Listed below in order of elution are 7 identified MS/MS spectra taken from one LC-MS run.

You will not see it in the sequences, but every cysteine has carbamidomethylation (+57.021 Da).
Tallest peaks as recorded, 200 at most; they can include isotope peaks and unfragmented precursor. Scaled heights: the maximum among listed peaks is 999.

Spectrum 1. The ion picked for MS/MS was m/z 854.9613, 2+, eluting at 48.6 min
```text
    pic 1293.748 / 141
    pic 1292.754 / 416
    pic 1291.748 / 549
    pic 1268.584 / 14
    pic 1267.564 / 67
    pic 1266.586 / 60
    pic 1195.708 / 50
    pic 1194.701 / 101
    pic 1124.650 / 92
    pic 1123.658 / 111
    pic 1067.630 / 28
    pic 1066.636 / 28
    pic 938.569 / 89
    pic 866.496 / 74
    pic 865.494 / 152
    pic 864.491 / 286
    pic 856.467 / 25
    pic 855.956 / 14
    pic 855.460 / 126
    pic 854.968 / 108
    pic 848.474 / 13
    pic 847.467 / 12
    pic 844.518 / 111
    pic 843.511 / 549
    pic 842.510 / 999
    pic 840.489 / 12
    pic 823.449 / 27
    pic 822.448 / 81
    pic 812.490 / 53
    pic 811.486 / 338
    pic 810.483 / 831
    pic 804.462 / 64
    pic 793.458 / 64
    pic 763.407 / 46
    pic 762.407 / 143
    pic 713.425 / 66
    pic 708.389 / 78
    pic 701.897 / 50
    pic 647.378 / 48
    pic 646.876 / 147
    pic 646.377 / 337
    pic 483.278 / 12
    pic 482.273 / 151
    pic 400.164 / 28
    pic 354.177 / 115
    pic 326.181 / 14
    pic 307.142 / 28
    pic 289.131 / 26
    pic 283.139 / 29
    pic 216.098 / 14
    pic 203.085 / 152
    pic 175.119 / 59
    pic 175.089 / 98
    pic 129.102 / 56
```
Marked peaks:
- y1 +R, 175.12
- y6, 713.43
- y7 +P, 810.48
- y8 +K, 938.57
- y10 +GA, 1066.64
- y11 +G, 1123.66
- y12 +A, 1194.70
- y13 +P, 1291.75
- y13++, 646.38
- b2 +MA, 203.09
- y7-NH3, 793.46
- y14-NH3++, 701.90
- b4-H2O, 400.16
- a2, 175.09
- p++, 854.97
- int. SQ, 216.10
- int. PAGG, 283.14
- int. QPAG, 354.18
- int. PAGGAK, 482.27
- int. PAGGAK isotope, 483.28
- y13++ isotope, 646.88
- y13++ 2nd isotope, 647.38
- y7 isotope, 811.49
- y7 2nd isotope, 812.49
- y10 isotope, 1067.63
- y12 isotope, 1195.71
- y13 isotope, 1292.75
- y13 2nd isotope, 1293.75
Candidate peptides: {"MASQPAGGAKPPTVQIR": 0.99}
Calculated monoisotopic mass: 1707.9090 Da
Intensity explained: 57%
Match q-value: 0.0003

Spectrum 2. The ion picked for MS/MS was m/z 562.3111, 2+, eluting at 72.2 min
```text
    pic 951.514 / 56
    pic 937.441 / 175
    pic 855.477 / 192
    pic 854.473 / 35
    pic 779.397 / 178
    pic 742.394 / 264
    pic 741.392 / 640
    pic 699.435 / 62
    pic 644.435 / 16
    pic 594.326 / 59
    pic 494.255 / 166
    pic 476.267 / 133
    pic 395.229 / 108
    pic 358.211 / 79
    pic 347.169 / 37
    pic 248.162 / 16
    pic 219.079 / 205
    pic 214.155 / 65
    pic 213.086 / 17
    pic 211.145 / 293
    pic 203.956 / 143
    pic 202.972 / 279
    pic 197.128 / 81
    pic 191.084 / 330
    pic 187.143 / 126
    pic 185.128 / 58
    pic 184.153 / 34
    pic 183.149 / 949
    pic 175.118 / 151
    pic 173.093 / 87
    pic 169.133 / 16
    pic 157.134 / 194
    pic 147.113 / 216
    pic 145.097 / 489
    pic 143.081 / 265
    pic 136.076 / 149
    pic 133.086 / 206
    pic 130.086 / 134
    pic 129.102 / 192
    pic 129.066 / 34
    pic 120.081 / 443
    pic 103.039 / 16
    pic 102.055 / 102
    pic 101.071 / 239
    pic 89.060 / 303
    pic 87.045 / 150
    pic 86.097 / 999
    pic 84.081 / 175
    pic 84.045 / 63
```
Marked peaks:
- y1 +K, 147.11
- y2 +T, 248.16
- y3 +F, 395.23
- y5 +AQ, 594.33
- y6 +F, 741.39
- y7 +I, 854.47
- y8 +P, 951.51
- y8++, 476.27
- b2 +TA, 173.09
- y1-H2O, 129.10
- y1-NH3, 130.09
- a2, 145.10
- int. FAQ, 347.17
- int. PIF, 358.21
- imm(Q-NH3), 84.05
- imm(K-NH3), 84.08
- imm(L/I), 86.10
- imm(Q), 101.07
- imm(F), 120.08
- y6 isotope, 742.39
Candidate peptides: {"TAPIFAQFTK": 0.99}
Calculated monoisotopic mass: 1122.6073 Da
Intensity explained: 47%
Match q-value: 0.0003

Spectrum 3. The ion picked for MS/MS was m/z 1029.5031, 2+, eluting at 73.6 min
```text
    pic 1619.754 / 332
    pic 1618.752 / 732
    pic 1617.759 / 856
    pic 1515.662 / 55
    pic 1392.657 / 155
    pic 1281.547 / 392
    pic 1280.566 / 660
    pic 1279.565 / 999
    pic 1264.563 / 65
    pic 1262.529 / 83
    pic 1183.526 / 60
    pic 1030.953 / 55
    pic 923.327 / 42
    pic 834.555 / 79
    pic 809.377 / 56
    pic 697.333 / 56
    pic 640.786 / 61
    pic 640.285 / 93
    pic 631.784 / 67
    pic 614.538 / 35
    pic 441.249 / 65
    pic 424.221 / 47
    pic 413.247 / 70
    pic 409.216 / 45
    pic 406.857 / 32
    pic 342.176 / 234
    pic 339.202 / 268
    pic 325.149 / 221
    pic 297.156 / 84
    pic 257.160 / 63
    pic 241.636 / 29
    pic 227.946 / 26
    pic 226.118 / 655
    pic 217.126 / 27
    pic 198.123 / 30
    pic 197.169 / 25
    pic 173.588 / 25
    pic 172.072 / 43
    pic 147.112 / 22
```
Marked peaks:
- y3 +SFR, 409.22
- y11, 1279.57
- y11++, 640.29
- y12 +L, 1392.66
- y14 +PQ, 1617.76
- y14++, 809.38
- b2 +GN, 172.07
- b4 +LG, 342.18
- b5 +V, 441.25
- y11-NH3, 1262.53
- y11-NH3++, 631.78
- b4-NH3, 325.15
- b5-NH3, 424.22
- a3, 257.16
- a5, 413.25
- int. PQ-CO, 198.12
- int. PQ, 226.12
- int. PQL, 339.20
- y11++ isotope, 640.79
- y11 isotope, 1280.57
- y14 isotope, 1618.75
- y14 2nd isotope, 1619.75
Candidate peptides: {"GNLGVPQLPGQGCSFHSFR": 0.90}
Calculated monoisotopic mass: 2056.9901 Da
Intensity explained: 84%
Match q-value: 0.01

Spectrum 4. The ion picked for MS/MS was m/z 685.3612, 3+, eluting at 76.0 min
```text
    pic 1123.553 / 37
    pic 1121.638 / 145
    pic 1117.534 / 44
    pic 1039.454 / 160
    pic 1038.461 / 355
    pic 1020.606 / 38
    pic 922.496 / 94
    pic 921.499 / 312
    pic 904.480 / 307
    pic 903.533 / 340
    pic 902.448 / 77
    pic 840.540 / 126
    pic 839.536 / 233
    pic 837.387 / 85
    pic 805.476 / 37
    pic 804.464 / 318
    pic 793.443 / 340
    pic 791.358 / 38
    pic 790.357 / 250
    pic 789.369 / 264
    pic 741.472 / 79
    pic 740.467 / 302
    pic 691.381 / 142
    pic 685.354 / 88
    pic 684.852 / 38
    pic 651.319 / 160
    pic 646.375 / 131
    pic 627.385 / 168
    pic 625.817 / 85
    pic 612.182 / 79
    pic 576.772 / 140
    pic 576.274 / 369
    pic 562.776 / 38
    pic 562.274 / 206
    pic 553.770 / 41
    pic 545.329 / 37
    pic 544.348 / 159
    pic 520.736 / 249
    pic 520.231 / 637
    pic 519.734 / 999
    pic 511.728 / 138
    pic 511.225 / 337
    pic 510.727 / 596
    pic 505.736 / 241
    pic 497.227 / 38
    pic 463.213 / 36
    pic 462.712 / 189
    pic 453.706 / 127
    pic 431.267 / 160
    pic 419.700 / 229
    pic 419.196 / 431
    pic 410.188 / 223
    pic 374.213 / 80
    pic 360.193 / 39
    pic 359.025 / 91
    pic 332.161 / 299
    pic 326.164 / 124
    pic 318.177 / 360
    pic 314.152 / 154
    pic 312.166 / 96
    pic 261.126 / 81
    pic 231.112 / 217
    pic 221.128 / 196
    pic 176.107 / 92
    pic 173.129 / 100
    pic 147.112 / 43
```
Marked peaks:
- y1 +K, 147.11
- y3 +GN, 318.18
- y4 +I, 431.27
- y5 +L, 544.35
- y6 +M[Oxidation], 691.38
- y7 +I, 804.46
- y8 +V, 903.53
- b5, 651.32
- b5++, 326.16
- b7 +AD, 837.39
- b7++, 419.20
- b8++ +S, 462.71
- b9 +N, 1038.46
- b9++, 519.73
- b10++ +I, 576.27
- b11++ +V, 625.82
- y6-CH4SO, 627.39
- y7-CH4SO, 740.47
- y8-CH4SO, 839.54
- b7-H2O++, 410.19
- b8-H2O++, 453.71
- b9-H2O++, 510.73
- int. IM[Oxidation], 261.13
- int. VIM[Oxidation], 360.19
- int. IM[Oxidation]L, 374.21
- b7++ isotope, 419.70
- b8++ isotope, 463.21
- b9-H2O++ isotope, 511.23
- b9-H2O++ 2nd isotope, 511.73
- b9++ isotope, 520.23
- b9++ 2nd isotope, 520.74
- b10++ isotope, 576.77
- y7-CH4SO isotope, 741.47
- y8-CH4SO isotope, 840.54
Candidate peptides: {"ELRDHADSNIVIM[Oxidation]LIGNK": 0.99}
Calculated monoisotopic mass: 2053.0626 Da
Intensity explained: 65%
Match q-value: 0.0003
Another precursor seems to contribute: FTTVQFTGEVLK, 2+, precursor 685.37. Ions: y5 545.33, y6 646.38, y7 793.44, y8 921.50

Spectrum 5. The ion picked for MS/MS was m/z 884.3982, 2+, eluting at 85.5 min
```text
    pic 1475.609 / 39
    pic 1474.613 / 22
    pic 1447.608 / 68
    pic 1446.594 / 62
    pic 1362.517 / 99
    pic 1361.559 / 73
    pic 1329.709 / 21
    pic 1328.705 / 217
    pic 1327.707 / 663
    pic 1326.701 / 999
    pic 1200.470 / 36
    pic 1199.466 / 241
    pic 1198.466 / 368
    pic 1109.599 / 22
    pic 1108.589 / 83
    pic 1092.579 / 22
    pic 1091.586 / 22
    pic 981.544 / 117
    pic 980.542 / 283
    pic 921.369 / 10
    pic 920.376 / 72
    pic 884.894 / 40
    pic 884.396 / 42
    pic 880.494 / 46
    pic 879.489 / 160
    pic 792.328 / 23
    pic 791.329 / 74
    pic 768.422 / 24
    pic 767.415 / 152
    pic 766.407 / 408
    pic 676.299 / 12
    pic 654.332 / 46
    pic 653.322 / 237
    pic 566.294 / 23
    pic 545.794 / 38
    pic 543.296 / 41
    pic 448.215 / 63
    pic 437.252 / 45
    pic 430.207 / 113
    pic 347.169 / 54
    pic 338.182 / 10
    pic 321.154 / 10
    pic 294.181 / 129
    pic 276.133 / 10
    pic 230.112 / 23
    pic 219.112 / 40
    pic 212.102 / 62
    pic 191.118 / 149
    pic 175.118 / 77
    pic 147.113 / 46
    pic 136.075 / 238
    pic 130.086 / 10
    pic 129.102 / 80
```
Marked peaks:
- y1 +K, 147.11
- y2 +F, 294.18
- b6, 676.30
- b7 +D, 791.33
- b8 +E, 920.38
- b10 +YD, 1198.47
- b12 +YL, 1474.61
- y1-H2O, 129.10
- y1-NH3, 130.09
- p++, 884.40
- imm(Y), 136.08
- b7 isotope, 792.33
- p++ isotope, 884.89
- b10 isotope, 1199.47
- b10 2nd isotope, 1200.47
- b12 isotope, 1475.61
Candidate peptides: {"[Acetyl]-AGYRADDEYDYLFK": 0.90}
Calculated monoisotopic mass: 1766.7788 Da
Intensity explained: 24%
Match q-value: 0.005

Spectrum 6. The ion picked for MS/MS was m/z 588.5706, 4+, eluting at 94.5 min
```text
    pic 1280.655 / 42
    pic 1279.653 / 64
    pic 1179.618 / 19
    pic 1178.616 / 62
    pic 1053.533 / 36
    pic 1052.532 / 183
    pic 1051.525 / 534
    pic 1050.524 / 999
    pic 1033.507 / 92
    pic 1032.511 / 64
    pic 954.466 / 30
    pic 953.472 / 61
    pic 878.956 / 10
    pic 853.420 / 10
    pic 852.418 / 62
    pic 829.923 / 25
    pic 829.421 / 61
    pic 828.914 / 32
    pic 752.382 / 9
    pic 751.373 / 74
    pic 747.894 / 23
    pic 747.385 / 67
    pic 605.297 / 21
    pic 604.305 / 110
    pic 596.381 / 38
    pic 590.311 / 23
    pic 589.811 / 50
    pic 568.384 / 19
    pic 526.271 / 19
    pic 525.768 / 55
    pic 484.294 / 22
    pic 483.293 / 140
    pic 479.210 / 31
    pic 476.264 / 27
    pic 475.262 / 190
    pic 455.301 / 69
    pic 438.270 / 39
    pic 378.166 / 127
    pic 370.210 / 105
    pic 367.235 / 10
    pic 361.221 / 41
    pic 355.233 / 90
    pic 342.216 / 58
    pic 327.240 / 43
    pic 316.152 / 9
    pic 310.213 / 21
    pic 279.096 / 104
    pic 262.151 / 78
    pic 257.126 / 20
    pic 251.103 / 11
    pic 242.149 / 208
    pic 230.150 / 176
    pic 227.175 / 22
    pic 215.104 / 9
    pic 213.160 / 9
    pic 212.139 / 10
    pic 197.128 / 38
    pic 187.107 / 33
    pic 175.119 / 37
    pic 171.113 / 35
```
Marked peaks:
- y1 +R, 175.12
- y2 +S, 262.15
- y3 +V, 361.22
- y4 +N, 475.26
- y5 +E, 604.31
- y6 +F, 751.37
- y7 +T, 852.42
- y8 +T, 953.47
- y9 +P, 1050.52
- y9++, 525.77
- y10 +K, 1178.62
- y11 +T, 1279.65
- y13++ +DV, 747.39
- y14++ +Y, 828.91
- b3 +GAL, 242.15
- b5 +GA, 370.21
- b6 +L, 483.29
- b7 +L, 596.38
- y9-H2O, 1032.51
- y9-NH3, 1033.51
- a5, 342.22
- a6, 455.30
- a7, 568.38
- int. LG, 171.11
- int. VS, 187.11
- int. TK-H2O, 212.14
- int. LV, 213.16
- int. DV, 215.10
- int. LL, 227.18
- int. TK, 230.15
- int. YD-CO, 251.10
- int. YD, 279.10
- int. DVT, 316.15
- int. LGAL, 355.23
- int. VYD, 378.17
- y4 isotope, 476.26
- b6 isotope, 484.29
- y9++ isotope, 526.27
- y13++ isotope, 747.89
- y6 isotope, 752.38
- y14++ isotope, 829.42
- y14++ 2nd isotope, 829.92
- y7 isotope, 853.42
- y9 isotope, 1051.53
- y9 2nd isotope, 1052.53
- y9 3rd isotope, 1053.53
- y10 isotope, 1179.62
- y11 isotope, 1280.66
Candidate peptides: {"GALGALLVYDVTKPTTFENVSR": 0.99}
Calculated monoisotopic mass: 2350.2533 Da
Intensity explained: 93%
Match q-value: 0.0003

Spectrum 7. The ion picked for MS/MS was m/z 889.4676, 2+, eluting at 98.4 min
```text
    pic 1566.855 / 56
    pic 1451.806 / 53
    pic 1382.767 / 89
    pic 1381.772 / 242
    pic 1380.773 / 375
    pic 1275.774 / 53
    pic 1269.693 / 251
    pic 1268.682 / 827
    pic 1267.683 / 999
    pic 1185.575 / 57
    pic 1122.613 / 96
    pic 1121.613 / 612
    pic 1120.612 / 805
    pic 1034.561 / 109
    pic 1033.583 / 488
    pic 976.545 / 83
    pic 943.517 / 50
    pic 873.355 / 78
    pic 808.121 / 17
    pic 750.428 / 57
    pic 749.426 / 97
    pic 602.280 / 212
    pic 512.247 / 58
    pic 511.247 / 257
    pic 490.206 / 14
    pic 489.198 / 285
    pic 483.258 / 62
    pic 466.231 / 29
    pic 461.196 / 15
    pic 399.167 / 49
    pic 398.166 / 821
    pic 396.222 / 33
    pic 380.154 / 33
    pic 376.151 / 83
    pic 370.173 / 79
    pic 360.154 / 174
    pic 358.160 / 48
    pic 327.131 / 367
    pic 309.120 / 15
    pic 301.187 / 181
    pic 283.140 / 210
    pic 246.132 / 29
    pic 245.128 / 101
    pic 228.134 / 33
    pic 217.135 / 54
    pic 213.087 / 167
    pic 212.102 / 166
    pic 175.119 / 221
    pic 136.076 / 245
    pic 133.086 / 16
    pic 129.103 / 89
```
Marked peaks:
- y1 +R, 175.12
- y7, 749.43
- y10 +GGI, 976.55
- y11 +G, 1033.58
- y12 +S, 1120.61
- y13 +F, 1267.68
- y14 +L, 1380.77
- y15 +A, 1451.81
- b2 +DP, 213.09
- b3 +N, 327.13
- b4 +A, 398.17
- b5 +L, 511.25
- b3-H2O, 309.12
- b4-H2O, 380.15
- a4, 370.17
- a5, 483.26
- int. PN, 212.10
- int. GGI, 228.13
- int. PNA, 283.14
- int. PNAL, 396.22
- b4 isotope, 399.17
- b5 isotope, 512.25
- y7 isotope, 750.43
- y12 isotope, 1121.61
- y12 2nd isotope, 1122.61
- y13 isotope, 1268.68
- y13 2nd isotope, 1269.69
- y14 isotope, 1381.77
- y14 2nd isotope, 1382.77
Candidate peptides: {"DPNALFSGGGISFLAGVR": 0.99}
Calculated monoisotopic mass: 1776.9159 Da
Intensity explained: 79%
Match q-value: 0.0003

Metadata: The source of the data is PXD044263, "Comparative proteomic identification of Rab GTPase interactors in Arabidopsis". Derived from Arabidopsis thaliana. The study sought candidate interactors of post-Golgi Rab GTPases in Arabidopsis roots. GFP-tagged RAB-A5c, RAB-A2a and RAB-G3f were pulled down with anti-GFP beads from crosslinked microsomes, with untagged wild-type Col-0 plants as control, about three replicates per line. Interactor lists were ranked by comparing the proteomes. Sample details: strain: Col-0; material: roots; treatment: naphthyl acetic acid; dose: 5 µM; time: 3 days after treatment (17 days growth); medium: 0.3x Murashige and Skoog, 1% sucrose, liquid; extract: anti-GFP co-immunoprecipitation of crosslinked microsomes. Proteins were cut into peptides with trypsin. Mass spectrometer: Q Exactive.